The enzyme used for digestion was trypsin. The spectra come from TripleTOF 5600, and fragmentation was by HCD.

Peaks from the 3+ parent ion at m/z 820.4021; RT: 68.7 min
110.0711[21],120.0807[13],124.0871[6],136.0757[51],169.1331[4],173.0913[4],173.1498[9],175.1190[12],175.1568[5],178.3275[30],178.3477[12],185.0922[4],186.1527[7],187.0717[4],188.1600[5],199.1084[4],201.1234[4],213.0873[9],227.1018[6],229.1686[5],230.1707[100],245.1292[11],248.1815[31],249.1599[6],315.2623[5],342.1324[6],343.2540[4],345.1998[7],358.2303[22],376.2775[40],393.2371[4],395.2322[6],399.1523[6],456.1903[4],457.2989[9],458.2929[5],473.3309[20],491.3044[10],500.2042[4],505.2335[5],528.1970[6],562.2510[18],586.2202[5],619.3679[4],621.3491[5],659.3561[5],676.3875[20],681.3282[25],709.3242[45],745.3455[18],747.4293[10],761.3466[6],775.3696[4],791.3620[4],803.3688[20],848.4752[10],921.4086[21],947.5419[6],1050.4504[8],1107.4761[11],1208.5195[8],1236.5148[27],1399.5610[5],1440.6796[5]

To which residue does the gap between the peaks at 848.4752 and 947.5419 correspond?
The spacing of 99.0667 matches valine (V), whose residue mass is 99.0684.

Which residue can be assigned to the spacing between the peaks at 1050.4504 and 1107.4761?
The step is 57.0257; glycine (G) has residue mass 57.0215 and matches it.

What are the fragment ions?
376.2775 -> y1; 491.3044 -> y2; 619.3679 -> y3; 676.3875 -> y4; 747.4293 -> y5; 848.4752 -> y6; 947.5419 -> y7; 345.1998 -> b1; 505.2335 -> b2; 562.2510 -> b3; 709.3242 -> b4; 921.4086 -> b6; 1050.4504 -> b7; 1107.4761 -> b8; 1236.5148 -> b9; 1399.5610 -> b10; 659.3561 -> y4-NH3; 681.3282 -> a4; 1208.5195 -> a9; 342.1324 -> internal PDE; 399.1523 -> internal PDEG; 528.1970 -> internal PDEGE; 120.0807 -> immonium F; 136.0757 -> immonium Y; 230.1707 -> tag ion

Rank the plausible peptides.
* [TMT6plex]-DC[Carbamidomethyl]GFPDEGEYIVTAGQDK[TMT6plex] - firm, 99%